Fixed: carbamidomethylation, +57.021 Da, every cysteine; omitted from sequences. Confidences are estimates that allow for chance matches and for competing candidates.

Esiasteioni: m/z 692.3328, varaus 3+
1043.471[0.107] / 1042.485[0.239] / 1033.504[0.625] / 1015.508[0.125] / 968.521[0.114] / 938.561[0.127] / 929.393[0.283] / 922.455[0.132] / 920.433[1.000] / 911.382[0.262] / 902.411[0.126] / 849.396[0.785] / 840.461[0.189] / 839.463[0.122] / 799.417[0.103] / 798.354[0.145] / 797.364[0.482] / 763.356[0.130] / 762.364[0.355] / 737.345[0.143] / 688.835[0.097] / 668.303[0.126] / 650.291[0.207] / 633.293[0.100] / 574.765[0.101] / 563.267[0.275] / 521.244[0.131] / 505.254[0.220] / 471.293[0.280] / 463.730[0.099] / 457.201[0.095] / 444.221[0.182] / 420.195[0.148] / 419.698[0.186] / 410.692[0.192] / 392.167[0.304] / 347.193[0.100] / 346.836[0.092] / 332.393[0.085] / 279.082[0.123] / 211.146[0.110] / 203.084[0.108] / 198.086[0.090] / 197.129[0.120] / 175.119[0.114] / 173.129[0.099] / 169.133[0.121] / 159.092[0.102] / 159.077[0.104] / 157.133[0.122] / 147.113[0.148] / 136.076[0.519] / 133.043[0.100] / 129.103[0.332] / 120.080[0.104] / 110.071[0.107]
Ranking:
1) M[+15.9949]MILYCTLLASAQSEAEK (0.55)
2) MM[+15.9949]ILYCTLLASAQSEAEK (0.40)
Species: Homo sapiens
Marked peaks (first sequence): 129.103 -> y1-H2O | 133.043 -> immonium C(cam) | 136.076 -> immonium Y | 147.113 -> y1 | 159.077 -> int AS | 279.082 -> b2 | 347.193 -> y3 | 392.167 -> b3 | 505.254 -> b4 | 563.267 -> y5 | 762.364 -> y7 | 849.396 -> y8 | 902.411 -> y9-H2O | 911.382 -> b7-H2O | 920.433 -> y9 | 929.393 -> b7 | 1015.508 -> y10-H2O | 1033.504 -> y10 | 1042.485 -> b8

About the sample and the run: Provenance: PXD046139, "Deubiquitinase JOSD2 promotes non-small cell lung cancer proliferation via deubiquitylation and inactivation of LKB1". The sample was taken from Homo sapiens. Experimental condition: material: cell lysate affinity pull-down. Digestion of the proteins employed trypsin. Acquired on Q Exactive Plus with HCD.